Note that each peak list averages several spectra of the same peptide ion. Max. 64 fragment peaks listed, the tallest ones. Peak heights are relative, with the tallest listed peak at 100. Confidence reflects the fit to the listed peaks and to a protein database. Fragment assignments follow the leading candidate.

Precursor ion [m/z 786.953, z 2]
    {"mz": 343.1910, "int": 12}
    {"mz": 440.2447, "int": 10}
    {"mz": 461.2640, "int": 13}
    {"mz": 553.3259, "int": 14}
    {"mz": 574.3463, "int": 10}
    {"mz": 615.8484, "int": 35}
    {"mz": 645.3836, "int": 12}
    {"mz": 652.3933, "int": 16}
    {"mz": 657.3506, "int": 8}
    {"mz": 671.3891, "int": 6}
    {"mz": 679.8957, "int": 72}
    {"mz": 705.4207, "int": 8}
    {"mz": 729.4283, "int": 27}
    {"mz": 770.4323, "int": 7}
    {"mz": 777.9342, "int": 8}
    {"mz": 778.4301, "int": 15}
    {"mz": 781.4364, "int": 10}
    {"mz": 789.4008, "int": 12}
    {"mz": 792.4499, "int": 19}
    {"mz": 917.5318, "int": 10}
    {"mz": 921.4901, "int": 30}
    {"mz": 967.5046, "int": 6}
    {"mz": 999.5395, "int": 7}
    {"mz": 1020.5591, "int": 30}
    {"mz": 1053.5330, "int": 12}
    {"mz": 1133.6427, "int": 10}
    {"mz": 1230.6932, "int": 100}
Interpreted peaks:
461.26	y4
574.35	y5
645.38	y6
792.45	y7
921.49	y8
1020.56	y9
1133.64	y10
1230.69	y11
615.85	y11(2+)
679.90	y12(2+)
729.43	y13(2+)
343.19	b3
440.24	b4
553.33	b5
652.39	b6
781.44	b7
999.54	b9
671.39	y12-17(2+)
777.93	precursor-18(2+)
778.43	precursor-17(2+)
657.35	internal-PIVEFA
Suggested sequence: DVKPIVEFALSQVK, very high
Matched intensity: 90%
Backbone bonds with an ion: 10 of 13

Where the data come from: The sample originates from Zea mays. Fragmentation | CID.